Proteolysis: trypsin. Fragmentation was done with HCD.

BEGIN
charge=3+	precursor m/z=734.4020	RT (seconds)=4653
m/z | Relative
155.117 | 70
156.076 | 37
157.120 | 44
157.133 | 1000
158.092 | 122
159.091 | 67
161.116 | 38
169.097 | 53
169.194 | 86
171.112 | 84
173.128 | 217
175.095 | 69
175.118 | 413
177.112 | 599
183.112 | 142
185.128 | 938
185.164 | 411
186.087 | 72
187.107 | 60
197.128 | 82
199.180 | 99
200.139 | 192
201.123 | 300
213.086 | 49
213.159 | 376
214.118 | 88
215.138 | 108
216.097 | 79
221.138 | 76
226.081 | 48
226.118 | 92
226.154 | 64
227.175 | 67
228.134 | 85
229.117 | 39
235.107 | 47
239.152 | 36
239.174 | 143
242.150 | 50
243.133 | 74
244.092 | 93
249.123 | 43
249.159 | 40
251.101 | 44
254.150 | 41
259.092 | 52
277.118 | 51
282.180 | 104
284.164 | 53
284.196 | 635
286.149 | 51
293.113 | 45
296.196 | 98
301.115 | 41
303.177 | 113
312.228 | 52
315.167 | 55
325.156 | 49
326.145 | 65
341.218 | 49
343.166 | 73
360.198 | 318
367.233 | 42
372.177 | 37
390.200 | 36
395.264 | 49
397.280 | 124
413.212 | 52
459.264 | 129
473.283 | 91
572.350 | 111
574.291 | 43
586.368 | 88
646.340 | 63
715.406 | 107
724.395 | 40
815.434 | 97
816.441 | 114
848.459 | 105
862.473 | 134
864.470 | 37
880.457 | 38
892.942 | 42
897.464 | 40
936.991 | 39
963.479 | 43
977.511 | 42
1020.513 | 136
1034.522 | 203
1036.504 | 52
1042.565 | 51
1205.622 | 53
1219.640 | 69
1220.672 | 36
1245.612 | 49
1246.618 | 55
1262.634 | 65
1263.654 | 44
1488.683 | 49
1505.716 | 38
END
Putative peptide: AIVIVTVNEGK(+57.02)GDFELVGQR (0.85)
Modifications: carbamidomethylation on K11; Molecular formula: C97H161N27O31; Calculated mass: 2200.1852 Da; Precursor mass error: -0.5 ppm; Cleavages seen: 14 of 19
Annotated peaks: a(2) at 157.13; y(1)-NH3 at 158.09; internal-VT-CO at 173.13; y(1) at 175.12; internal-VT-H2O at 183.11; b(2) at 185.13; internal-IV-CO at 185.16; internal-GQ at 186.09; internal-VT at 201.12; internal-IV at 213.16; internal-VN at 214.12; internal-EL-CO at 215.14; internal-NE-CO at 216.10; internal-NE-H2O at 226.08; internal-EL at 243.13; internal-NE at 244.09; internal-FE-CO at 249.12; internal-FE at 277.12; b(3) at 284.20; y(2)-NH3 at 286.15; internal-NEG at 301.12; y(2) at 303.18; internal-VIV at 312.23; internal-TVN at 315.17; y(3) at 360.20; internal-FEL at 390.20; b(4) at 397.28; y(4) at 459.26; y(5) at 572.35; y(7) at 848.46; y(8) at 963.48; y(9) at 1020.51; y(10) at 1205.62; y(11)-NH3 at 1245.61; y(11)-NH3 iso1 at 1246.62; y(11) at 1262.63; y(13) at 1505.72